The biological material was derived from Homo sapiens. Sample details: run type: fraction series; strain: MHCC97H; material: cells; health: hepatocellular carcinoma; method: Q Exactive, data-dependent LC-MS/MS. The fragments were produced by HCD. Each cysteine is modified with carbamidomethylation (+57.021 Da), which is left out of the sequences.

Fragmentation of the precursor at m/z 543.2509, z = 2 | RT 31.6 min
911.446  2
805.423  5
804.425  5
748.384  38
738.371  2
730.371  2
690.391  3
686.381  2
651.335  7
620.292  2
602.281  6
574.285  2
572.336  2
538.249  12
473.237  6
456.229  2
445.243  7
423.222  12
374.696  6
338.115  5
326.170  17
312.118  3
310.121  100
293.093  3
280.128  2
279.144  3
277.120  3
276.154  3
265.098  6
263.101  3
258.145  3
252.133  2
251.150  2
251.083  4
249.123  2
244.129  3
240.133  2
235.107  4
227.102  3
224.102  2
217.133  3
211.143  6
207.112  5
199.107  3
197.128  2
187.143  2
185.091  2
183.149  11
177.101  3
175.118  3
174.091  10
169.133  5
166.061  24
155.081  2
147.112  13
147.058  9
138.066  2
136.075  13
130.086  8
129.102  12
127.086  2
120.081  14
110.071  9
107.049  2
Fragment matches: imm F = 120.081, y1-H2O = 129.102, y1-NH3 = 130.086, imm Y = 136.075, a1 = 147.058, y1 = 147.112, internal PI-CO = 183.149, internal PI = 211.143, internal DF-CO = 235.107, internal FE-CO = 249.123, y2-H2O = 258.145, internal DF = 263.101, y2 = 276.154, internal FE = 277.120, a2 = 310.121, y5++ = 326.170, b2 = 338.115, y6++ = 374.696, y3 = 423.222, y7++ = 456.229, internal PIDF = 473.237, y4 = 538.249, internal PIDFE = 602.281, y5 = 651.335, y6-H2O = 730.371, y6 = 748.384, y7 = 911.446
Potential peptides: {"[Carbamyl]-MYPIDFEK": "99%"}
Modified residues: carbamylation on the N-terminus | Elemental formula: C50H72N10O15S | Calculated monoisotopic mass: 1084.4899 Da | Error: -2.5 ppm | Matched intensity: 69% | Bonds covered: 7 of 7 | Protein: Ubiquitin-like modifier-activating enzyme 1 (UBA1, P22314) | Position in protein: 844-851 | Protein's organism: Homo sapiens | Observed mass: 1084.487 Da | Stretches of unproven order: none